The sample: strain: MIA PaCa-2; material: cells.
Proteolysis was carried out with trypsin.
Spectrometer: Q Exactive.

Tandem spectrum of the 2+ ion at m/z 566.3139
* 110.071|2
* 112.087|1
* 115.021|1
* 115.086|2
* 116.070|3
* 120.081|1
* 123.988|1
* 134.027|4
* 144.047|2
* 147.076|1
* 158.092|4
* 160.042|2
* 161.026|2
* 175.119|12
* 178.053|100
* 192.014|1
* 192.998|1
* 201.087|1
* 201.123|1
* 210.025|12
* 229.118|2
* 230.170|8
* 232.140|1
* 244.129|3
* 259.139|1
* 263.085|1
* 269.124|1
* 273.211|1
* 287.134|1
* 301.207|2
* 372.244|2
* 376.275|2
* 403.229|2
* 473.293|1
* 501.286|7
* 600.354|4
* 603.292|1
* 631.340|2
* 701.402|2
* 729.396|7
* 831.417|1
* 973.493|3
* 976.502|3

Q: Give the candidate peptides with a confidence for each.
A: [+229.1629]-AAEVEVER (confidence 0.99)

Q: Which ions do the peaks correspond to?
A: 175.119 y1+, 403.229 y3+, 631.340 y5+, 831.417 y7+, 301.207 b1+, 372.244 b2+, 501.286 b3+, 600.354 b4+, 729.396 b5+, 158.092 y1-NH3+, 287.134 y2-NH3+, 273.211 a1+, 473.293 a3+, 701.402 a5+, 112.087 immonium R-NH3, 230.170 intact tag

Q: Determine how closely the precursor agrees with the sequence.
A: The theoretical value, m/z 566.3140, yields a relative error of -0.2 ppm.

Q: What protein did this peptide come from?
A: Coiled-coil alpha-helical rod protein 1 (CCHCR1, Q8TD31), residues 391 to 398.

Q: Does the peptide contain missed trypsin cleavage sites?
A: Missed cleavages: none.